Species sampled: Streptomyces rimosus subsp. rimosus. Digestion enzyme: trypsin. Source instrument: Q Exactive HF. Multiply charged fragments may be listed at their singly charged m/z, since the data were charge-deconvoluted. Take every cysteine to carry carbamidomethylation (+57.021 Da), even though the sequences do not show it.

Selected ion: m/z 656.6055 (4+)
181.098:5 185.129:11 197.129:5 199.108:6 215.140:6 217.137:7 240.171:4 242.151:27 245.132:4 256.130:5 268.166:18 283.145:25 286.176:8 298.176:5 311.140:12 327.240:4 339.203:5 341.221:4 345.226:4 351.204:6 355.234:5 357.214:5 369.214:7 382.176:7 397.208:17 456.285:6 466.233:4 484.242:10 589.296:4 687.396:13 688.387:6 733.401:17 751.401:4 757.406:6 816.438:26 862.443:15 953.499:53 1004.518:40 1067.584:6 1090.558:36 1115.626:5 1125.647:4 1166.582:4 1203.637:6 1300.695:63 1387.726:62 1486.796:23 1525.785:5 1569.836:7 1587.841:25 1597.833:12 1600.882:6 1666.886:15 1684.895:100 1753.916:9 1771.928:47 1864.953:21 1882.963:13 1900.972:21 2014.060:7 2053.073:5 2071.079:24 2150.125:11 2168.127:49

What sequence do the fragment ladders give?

Neutral precursor mass: 2622.393 Da, from m/z 656.6055 at charge 4+.

y ladder from the C-terminus, baseline water + proton = 19.018:
y ion 345.226: +326.208 = a gap, not read here
y ion 687.396: +342.170 = possibly R + W (order not shown)
y ion 816.438: +129.042 = E
y ion 953.499: +137.061 = H
y ion 1090.558: +137.059 = H
y ion 1203.637: +113.079 = L/I
y ion 1300.695: +97.058 = P
y ion 1387.726: +87.031 = S
y ion 1486.796: +99.070 = V
y ion 1587.841: +101.045 = T
y ion 1684.895: +97.054 = P
y ion 1771.928: +87.033 = S
y ion 1900.972: +129.044 = E
y ion 2014.060: +113.088 = L/I
y ion 2071.079: +57.019 = G
y ion 2168.127: +97.048 = P
From the final y ion to the whole peptide (MH+): 455.27 = a gap, not read here

b ladder from the N-terminus, baseline proton = 1.007:
b ion 242.151: +241.144 = possibly L/I + Q (order not shown)
b ion 355.234: +113.083 = L/I
b ion 456.285: +101.051 = T

These singly charged ions give only part of the sequence: [241.144]LTPGLESPTVSPLHHE[342.170][326.208]. Each L may be isoleucine.

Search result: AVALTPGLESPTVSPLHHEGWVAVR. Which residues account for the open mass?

AVA accounts for the 241.144 gap (calc. 241.143).
GWV accounts for the 342.170 gap (calc. 342.169).
AVR accounts for the 326.208 gap (calc. 326.207).
The whole peptide comes to 2622.392 Da, against 2622.393 measured.

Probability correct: 0.99
Peak annotations: 181.10 is int. TP-H2O | 185.13 is int. AL | 197.13 is int. LT-H2O | 199.11 is int. TP | 215.14 is int. LT | 242.15 is b3 | 256.13 is int. TPG | 268.17 is int. PGL | 286.18 is int. ALT | 298.18 is int. PTV | 327.24 is a4 | 345.23 is y3 | 355.23 is b4 | 369.21 is int. LTPG | 397.21 is int. PGLE | 456.29 is b5 | 484.24 is int. PGLES | 687.40 is y6 | 816.44 is y7 | 953.50 is y8 | 1090.56 is y9 | 1203.64 is y10 | 1300.70 is y11 | 1387.73 is y12 | 1486.80 is y13 | 1569.84 is y14-H2O | 1587.84 is y14 | 1666.89 is y15-H2O | 1684.90 is y15 | 1753.92 is y16-H2O | 1771.93 is y16 | 1882.96 is y17-H2O | 1900.97 is y17 | 2014.06 is y18 | 2053.07 is y19-H2O | 2071.08 is y19 | 2150.13 is y20-H2O | 2168.13 is y20